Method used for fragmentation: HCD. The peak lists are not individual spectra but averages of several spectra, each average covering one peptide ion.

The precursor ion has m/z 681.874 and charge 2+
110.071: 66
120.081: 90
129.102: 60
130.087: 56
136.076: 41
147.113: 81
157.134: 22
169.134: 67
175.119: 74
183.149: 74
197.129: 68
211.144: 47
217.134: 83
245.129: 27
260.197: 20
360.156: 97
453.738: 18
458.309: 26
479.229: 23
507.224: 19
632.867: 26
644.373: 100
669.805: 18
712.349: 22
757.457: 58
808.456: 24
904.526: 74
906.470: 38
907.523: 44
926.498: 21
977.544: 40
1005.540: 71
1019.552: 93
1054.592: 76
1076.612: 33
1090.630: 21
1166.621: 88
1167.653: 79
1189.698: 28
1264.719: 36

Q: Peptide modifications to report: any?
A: None.

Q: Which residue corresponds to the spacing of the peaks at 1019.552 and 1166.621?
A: Here the gap is 147.069, a match for phenylalanine (F) with its residue mass of 147.068.

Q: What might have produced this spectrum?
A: VPFDFLGEVALR (confident, 99%)

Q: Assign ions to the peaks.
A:
120.081  imm F
169.134  a2
175.119  y1
197.129  b2
360.156  internal PFD
458.309  y4
507.224  internal PFDF
644.373  y6
757.457  y7
904.526  y8
1019.552  y9
1166.621  y10

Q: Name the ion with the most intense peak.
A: The ion at m/z 644.373 is y6, corresponding to the last 6 residues (GEVALR), charge 1+.

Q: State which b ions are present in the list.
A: b2.

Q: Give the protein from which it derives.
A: UPF0702 transmembrane protein YcaP (ycaP, P75839), residues 14 to 25.